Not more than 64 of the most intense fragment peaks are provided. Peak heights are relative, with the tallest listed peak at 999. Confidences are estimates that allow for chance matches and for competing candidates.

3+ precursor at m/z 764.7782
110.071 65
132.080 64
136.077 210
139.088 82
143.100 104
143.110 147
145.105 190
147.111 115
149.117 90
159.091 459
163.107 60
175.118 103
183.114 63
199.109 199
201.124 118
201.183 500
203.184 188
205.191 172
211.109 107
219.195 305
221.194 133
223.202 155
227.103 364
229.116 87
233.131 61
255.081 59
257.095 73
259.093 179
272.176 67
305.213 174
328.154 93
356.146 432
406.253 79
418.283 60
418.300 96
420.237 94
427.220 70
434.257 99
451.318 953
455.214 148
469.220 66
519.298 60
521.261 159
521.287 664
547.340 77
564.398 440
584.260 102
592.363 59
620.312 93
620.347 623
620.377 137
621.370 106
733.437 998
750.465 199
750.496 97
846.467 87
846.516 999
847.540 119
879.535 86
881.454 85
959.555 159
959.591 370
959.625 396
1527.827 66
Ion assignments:
451.32,y1 +K[+304.2054]
564.40,y2 +I
750.50,y3 +W
879.54,y4 +E
406.25,b1 +[+304.2054]-T
521.29,b2 +D
620.35,b3 +V
733.44,b4 +L
846.52,b5 +I
959.59,b6 +L
592.36,a3
199.11,PE-CO internal
211.11,EV-H2O internal
227.10,PE internal
229.12,EV internal
259.09,EE internal
356.15,PEE internal
455.21,PEEV internal
159.09,Imm-W
305.21,intact tag
Peptide matches:
#1 [+304.2054]-TDVLILPEEVEWIK[+304.2054] 0.99
Molecular formula: C93[13C]14H174N22[15N]2O30 | Theoretical neutral mass: 2291.3238 Da | Error: -4.8 ppm | Intensity explained: 58% | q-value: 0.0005 | Neutral mass: 2291.313 Da | Stretches of unproven order: P7-V10

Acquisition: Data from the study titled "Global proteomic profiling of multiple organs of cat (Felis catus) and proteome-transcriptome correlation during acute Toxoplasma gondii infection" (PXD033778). The biological source of the sample is Felis catus. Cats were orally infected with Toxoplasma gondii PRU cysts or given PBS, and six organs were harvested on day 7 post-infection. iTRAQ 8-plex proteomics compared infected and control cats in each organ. Sample details: time: 7 days post-infection. Digestion protease: trypsin. MS/MS acquired on TripleTOF 5600.